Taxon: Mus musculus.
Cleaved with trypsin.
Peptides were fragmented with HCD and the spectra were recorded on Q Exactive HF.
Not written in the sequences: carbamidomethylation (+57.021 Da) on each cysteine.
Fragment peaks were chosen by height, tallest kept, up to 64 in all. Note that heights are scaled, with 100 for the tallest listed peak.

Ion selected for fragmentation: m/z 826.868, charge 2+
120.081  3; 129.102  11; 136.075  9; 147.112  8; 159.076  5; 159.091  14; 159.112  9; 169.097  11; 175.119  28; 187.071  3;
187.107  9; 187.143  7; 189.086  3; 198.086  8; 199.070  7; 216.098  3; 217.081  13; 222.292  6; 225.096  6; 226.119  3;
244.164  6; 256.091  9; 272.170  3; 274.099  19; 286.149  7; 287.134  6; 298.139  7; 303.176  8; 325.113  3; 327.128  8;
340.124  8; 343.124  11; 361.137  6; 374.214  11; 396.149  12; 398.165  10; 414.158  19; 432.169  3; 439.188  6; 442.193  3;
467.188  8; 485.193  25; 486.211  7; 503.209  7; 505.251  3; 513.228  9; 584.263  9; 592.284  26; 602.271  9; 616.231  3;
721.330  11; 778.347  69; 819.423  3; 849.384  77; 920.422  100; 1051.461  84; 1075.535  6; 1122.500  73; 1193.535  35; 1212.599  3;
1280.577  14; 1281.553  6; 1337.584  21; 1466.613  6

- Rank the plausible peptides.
    VSEGSAAMAAGESMAQR, 0.99

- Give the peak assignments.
  int. SA	159.076
a2+	159.112
b2-H2O+	169.097
y1+	175.119
int. EG	187.071
b2+	187.107
int. SE-CO	189.086
int. GSA-H2O	198.086
int. SE-H2O	199.070
int. GSA	216.098
int. SE	217.081
y2-NH3+	286.149
int. GSAA	287.134
b3-H2O+	298.139
y2+	303.176
int. SEGS	361.137
y3+	374.214
b5-H2O+	442.193
y4+	505.251
b6-H2O+	513.228
b7-H2O+	584.263
y5+	592.284
b7+	602.271
y6+	721.330
y7+	778.347
y8+	849.384
y9+	920.422
y10+	1051.461
y11+	1122.500
y12+	1193.535
y13+	1280.577
y14+	1337.584
y15+	1466.613

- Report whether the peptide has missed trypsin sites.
  No missed cleavages.

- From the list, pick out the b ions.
  b2 and b7.

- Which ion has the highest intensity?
  m/z 920.422: y9+, the last 9 residues (AAGESMAQR), charge 1+.